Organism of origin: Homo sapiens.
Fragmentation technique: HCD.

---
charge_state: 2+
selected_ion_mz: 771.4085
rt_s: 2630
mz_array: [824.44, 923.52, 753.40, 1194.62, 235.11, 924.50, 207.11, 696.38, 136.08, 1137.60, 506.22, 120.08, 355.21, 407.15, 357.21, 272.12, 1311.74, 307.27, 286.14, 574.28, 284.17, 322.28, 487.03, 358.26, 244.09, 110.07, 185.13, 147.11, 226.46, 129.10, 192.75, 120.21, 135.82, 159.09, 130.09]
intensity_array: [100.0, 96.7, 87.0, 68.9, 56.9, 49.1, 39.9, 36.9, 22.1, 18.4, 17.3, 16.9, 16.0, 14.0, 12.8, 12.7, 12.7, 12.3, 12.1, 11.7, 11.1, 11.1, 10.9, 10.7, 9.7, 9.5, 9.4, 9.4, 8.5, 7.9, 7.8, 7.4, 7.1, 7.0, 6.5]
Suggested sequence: YAIGDVVAGPMLAHK - high, 99%
Mods: none; Molecular formula: C70H112N18O19S; Mass error: -3.1 ppm; Intensity explained: 73%; Protein match: Dihydrolipoyl dehydrogenase, mitochondrial (DLD, P09622); Location: 351-365; Species: Homo sapiens; Neutral mass: 1540.802 Da
What each peak is: y8 (824.44), y9 (923.52), y7 (753.40), y12 (1194.62), b2 (235.11), a2 (207.11), y6 (696.38), immonium Y (136.08), y11 (1137.60), y3 (355.21), internal GDV (272.12), internal IGD (286.14), y2 (284.17), immonium H (110.07), internal AI (185.13), y1 (147.11), y1-H2O (129.10), y1-NH3 (130.09)